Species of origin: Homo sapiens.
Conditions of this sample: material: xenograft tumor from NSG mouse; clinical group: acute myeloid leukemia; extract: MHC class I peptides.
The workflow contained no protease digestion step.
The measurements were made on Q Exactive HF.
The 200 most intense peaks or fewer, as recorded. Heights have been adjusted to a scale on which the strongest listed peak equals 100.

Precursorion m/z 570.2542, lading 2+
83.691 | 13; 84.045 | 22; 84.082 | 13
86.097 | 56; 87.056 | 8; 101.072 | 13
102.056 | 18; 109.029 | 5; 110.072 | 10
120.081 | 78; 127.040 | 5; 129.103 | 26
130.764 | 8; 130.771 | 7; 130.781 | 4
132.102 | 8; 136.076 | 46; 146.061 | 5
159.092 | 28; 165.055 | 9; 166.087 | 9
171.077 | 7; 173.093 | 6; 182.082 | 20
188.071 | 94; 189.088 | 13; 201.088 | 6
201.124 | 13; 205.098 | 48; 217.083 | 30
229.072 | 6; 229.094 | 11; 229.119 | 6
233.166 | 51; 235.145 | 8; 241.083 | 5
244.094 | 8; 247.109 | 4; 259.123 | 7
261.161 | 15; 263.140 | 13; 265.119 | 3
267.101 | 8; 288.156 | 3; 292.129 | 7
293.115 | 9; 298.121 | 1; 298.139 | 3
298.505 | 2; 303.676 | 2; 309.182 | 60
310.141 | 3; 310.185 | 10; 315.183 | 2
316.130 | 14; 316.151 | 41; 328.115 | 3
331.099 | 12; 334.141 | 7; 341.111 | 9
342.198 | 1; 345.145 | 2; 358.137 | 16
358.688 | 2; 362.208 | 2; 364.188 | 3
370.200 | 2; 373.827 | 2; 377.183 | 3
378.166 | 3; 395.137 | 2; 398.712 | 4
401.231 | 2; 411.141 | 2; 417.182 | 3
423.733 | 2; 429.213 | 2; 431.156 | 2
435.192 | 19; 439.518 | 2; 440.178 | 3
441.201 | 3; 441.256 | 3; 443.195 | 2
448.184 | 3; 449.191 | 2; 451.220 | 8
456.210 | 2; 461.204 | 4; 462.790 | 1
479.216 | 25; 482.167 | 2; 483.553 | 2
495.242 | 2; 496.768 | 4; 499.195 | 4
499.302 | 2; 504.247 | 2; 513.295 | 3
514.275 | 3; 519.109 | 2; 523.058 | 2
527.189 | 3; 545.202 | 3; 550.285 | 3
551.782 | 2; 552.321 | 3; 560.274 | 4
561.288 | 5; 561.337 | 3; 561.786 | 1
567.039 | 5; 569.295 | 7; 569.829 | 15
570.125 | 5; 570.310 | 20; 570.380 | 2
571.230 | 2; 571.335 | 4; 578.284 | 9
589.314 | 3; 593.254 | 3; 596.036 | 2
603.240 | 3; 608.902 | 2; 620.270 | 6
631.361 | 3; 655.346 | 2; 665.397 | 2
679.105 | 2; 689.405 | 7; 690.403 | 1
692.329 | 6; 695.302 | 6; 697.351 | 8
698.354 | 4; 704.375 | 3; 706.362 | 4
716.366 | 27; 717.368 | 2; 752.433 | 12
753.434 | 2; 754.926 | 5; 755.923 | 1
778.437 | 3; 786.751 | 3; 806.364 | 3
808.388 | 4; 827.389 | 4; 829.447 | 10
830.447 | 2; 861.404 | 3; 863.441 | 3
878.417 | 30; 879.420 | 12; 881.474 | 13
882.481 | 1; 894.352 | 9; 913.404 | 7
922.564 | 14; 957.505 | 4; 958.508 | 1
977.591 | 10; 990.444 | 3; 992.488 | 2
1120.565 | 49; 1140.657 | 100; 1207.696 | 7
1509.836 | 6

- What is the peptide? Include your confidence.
  1. TDVYVNNEW [near certain]

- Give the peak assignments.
  - immonium E-H2O, 84.045
- immonium N, 87.056
- immonium E, 102.056
- immonium Y, 136.076
- immonium W, 159.092
- a2, 189.088
- y1, 205.098
- b2, 217.083
- a3, 288.156
- b3-H2O, 298.139
- y2-H2O, 316.130
- b3, 316.151
- y2, 334.141
- y3-NH3, 431.156
- y3, 448.184
- y3 iso1, 449.191
- a4, 451.220
- b4-H2O, 461.204
- b4, 479.216
- y4-NH3, 545.202
- b5-H2O, 560.274
- b5, 578.284
- b6, 692.329
- b7, 806.364

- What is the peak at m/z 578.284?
  m/z 578.284 is labelled b5, which refers to the first 5 residues (TDVYV), charge 1+.

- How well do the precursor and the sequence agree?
  The calculated m/z equals 570.2538; accordingly, the error equals +0.7 ppm.